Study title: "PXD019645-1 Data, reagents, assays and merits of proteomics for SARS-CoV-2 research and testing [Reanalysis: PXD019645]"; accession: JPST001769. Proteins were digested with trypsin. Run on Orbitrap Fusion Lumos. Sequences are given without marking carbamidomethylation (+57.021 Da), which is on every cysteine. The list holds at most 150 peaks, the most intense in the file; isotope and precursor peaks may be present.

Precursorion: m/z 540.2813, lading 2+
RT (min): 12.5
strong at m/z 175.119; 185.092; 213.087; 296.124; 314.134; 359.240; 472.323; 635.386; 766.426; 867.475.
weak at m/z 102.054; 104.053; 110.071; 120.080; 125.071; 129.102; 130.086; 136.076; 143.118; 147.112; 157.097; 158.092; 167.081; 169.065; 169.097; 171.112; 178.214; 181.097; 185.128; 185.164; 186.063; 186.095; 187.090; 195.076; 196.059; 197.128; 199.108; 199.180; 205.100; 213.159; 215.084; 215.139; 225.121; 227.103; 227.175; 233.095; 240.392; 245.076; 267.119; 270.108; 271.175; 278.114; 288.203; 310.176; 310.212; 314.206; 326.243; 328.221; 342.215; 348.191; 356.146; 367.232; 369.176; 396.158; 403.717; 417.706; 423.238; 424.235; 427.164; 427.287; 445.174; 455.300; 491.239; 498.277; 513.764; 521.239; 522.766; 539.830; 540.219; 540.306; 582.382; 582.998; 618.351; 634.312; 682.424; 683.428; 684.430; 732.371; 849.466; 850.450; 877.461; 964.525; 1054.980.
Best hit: DPTMYLALR (very strong)
PTMs: none
Chemical formula: C48H78N12O14S
Monoisotopic mass: 1078.5481 Da
Backbone bonds with an ion: 8 of 8
Order not fixed by the main ion series: none
Assignments: imm(M) (104.053), imm(Y) (136.076), y1-NH3 (158.092), PT-CO internal (171.112), y1 (175.119), PT-H2O internal (181.097), a2 (185.092), LA internal (185.128), b2-H2O (195.076), PT internal (199.108), TM-CO internal (205.100), b2 (213.087), TM-H2O internal (215.084), TM internal (233.095), y2-NH3 (271.175), y2 (288.203), b3-H2O (296.124), b3 (314.134), y3-NH3 (342.215), YLA internal (348.191), y3 (359.240), TMY internal (396.158), b4-H2O (427.164), b4 (445.174), y4-NH3 (455.300), y4 (472.323), y5 (635.386), y6 (766.426), y7-H2O (849.466), y7-NH3 (850.450), y7 (867.475), y8 (964.525)